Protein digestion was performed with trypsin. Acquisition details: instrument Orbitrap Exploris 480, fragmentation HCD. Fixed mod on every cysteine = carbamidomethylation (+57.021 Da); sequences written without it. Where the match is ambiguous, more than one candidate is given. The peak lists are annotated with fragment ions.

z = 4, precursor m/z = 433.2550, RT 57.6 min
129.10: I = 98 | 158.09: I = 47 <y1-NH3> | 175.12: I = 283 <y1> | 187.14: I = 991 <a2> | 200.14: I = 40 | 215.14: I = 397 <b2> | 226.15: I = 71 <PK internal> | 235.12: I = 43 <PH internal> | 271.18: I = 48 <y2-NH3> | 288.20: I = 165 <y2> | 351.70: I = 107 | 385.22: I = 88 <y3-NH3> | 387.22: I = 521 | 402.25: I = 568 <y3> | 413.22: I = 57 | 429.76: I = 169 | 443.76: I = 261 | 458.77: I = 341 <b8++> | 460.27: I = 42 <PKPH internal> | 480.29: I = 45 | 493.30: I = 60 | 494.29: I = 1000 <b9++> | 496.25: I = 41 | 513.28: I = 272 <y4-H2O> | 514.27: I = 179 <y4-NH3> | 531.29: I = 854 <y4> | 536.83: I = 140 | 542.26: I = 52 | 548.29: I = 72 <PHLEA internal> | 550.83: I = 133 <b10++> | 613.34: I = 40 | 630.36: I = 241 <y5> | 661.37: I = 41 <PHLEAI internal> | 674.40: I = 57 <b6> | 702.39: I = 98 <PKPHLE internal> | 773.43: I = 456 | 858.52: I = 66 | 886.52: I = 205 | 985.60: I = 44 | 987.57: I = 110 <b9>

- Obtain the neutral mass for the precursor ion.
  1728.991 Da; that is (m/z − 1.00728) times 4.

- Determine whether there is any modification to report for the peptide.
  None to report.

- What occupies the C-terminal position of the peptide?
  R, that is, arginine.

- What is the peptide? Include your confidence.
  TLPKPHLEAIVENLR
Confidence in the match: near certain, 99%

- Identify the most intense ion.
  That peak, m/z 494.29, is b9++: the first 9 residues (TLPKPHLEA), charge 2+.